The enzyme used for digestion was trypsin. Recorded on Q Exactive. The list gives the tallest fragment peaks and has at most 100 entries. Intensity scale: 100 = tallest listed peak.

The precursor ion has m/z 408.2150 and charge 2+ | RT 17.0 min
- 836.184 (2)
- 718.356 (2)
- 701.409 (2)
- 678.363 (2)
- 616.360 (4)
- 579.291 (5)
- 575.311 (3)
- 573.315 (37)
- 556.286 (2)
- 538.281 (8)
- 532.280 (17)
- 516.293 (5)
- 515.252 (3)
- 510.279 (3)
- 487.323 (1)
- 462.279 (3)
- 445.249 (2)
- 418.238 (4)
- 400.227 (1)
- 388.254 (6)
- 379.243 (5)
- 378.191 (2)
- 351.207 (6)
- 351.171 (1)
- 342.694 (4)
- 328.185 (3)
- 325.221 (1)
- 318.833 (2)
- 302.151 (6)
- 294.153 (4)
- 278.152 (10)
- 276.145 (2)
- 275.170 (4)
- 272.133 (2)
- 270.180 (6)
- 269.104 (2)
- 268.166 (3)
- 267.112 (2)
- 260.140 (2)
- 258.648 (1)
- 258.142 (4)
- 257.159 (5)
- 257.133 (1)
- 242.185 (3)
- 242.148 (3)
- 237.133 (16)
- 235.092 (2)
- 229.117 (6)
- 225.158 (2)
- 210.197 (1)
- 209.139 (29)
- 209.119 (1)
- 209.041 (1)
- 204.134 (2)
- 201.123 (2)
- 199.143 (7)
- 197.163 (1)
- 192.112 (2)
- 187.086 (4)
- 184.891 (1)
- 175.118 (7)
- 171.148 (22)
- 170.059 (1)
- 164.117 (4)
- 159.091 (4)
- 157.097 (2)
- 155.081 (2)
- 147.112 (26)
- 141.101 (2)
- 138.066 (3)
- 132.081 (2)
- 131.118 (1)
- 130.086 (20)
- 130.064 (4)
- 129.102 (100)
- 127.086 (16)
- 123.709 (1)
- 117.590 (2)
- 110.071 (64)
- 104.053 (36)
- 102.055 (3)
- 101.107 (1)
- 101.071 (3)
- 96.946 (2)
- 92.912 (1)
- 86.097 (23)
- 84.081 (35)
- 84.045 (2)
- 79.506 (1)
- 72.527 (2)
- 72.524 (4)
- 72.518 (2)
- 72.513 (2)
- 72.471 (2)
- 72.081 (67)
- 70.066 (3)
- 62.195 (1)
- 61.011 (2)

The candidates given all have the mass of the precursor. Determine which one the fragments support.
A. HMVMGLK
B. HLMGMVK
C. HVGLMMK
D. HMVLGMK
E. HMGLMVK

Choice C (HVGLMMK). Looking at matched b and y ions, we get 3 for A, 2 for B, 7 for C, 5 for D and 3 for E.

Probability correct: 98%
Peak labels:
| m/z | ion |
|---|---|
| 147.112 | y1 |
| 278.152 | y2 |
| 579.291 | y5 |
| 678.363 | y6 |
| 237.133 | b2 |
| 294.153 | b3 |
| 538.281 | b5 |
| 129.102 | y1-H2O |
| 130.086 | y1-NH3 |
| 260.140 | y2-H2O |
| 276.145 | b3-H2O |
| 209.139 | a2 |
| 510.279 | a5 |
| 157.097 | internal VG |
| 270.180 | internal VGL |
| 302.151 | internal GLM |
| 72.081 | imm. V |
| 84.081 | imm. K-NH3 |
| 86.097 | imm. L/I |
| 101.107 | imm. K |
| 104.053 | imm. M |
| 110.071 | imm. H |